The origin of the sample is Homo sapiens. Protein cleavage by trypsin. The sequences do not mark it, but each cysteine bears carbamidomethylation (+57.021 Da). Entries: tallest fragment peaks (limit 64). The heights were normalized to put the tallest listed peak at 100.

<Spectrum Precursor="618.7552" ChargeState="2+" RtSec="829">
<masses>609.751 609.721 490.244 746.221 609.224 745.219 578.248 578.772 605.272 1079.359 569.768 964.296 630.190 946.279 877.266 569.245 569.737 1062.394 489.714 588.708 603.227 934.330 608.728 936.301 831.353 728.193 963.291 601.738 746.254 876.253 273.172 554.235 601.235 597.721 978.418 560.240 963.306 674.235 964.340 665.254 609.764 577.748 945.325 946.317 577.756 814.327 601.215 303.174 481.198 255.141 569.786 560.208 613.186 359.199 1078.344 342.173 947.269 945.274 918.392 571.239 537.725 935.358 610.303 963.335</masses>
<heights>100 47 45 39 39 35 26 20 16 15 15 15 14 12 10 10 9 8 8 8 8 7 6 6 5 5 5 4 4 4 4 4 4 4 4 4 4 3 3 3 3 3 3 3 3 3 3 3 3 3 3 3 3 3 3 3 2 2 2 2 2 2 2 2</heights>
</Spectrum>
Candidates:
1) EEFY(ph)REQR (confidence 99%)
Modified residues: phosphorylation on Y4; Elemental formula: C50H74N15O20P; Theoretical neutral mass: 1235.4972 Da; Error: -1.1 ppm; Intensity explained: 25%; Backbone bonds with an ion: 5 of 7; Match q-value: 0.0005; From protein: E3 ubiquitin-protein ligase RBBP6 (RBBP6, Q7Z6E9); Position in protein: 639-646; Taxon: Homo sapiens; Residues the ladder does not order: Y4-E6
Fragment annotation:
  609.751 precursor-H2O++
  569.768 precursor-H3PO4++
  1062.394 b7
  489.714 y6++
  934.330 b6
  831.353 y5
  554.235 y7++
  978.418 y6
  814.327 y5-NH3
  303.174 y2
  481.198 y6-NH3++